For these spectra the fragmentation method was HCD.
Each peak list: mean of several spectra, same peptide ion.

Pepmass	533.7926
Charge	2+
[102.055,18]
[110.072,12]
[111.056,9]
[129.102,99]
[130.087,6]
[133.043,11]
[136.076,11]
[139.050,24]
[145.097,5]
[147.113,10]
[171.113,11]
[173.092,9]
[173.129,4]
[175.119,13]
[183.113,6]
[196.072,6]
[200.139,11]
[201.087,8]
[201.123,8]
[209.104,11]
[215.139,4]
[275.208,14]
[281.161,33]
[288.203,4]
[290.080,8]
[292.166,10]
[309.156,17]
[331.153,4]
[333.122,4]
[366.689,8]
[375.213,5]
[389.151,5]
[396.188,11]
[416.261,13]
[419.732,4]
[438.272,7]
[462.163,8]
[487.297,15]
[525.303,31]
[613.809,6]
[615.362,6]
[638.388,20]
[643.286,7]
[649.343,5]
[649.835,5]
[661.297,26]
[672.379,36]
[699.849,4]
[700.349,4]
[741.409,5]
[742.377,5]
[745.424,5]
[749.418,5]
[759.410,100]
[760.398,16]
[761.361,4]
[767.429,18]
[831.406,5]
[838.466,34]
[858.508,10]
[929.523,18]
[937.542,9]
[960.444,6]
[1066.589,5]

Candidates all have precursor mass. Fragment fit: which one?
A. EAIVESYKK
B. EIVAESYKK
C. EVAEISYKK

C

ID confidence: 0.99
Peak labels: 129.10 -> y1-18 | 838.47 -> y7 | 525.30 -> y4 | 638.39 -> y5 | 102.06 -> a1 | 767.43 -> y6 | 275.21 -> y2 | 136.08 -> Imm-Y | 147.11 -> y1 | 937.54 -> y8 | 201.12 -> a2 | 438.27 -> y3 | 130.09 -> y1-17 | 1066.59 -> p | 375.21 -> y6-18^2 | 749.42 -> y6-18